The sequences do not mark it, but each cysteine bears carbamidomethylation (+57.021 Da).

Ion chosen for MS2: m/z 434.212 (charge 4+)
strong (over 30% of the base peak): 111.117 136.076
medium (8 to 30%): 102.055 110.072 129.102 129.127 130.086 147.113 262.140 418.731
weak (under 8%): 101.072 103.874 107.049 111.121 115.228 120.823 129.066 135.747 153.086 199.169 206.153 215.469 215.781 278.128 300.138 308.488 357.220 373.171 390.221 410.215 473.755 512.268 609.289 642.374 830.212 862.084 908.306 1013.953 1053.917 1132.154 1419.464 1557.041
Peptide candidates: {"QMRIIHGAGYSEEDK": "fairly confident"}
Formula: C73H116N22O25S
Calculated monoisotopic mass: 1732.8203 Da
Cleavages seen: 5 of 14
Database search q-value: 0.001
Source protein: Guanine nucleotide-binding protein subunit alpha-11 (Gna11, P21278)
Precursor neutral mass: 1732.819 Da
Order not shown by the fragments: Q1-I5, A8-E13
Identified fragments: 136.08 [Imm-Y] | 129.10 [y1-H2O] | 110.07 [Imm-H] | 147.11 [y1] | 262.14 [y2] | 130.09 [y1-NH3] | 102.06 [Imm-E] | 418.73 [b7++] | 473.76 [b9-H2O++] | 642.37 [b5] | 390.22 [b6++] | 373.17 [y3-H2O] | 101.07 [a1] | 410.22 [b7-NH3++] | 512.27 [b4-NH3]

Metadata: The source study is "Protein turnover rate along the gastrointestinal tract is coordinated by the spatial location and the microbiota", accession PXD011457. Sample: Mus musculus. The sample: fraction: SAX fraction pH 3. Digestion was done with trypsin. The data were collected using HCD fragmentation.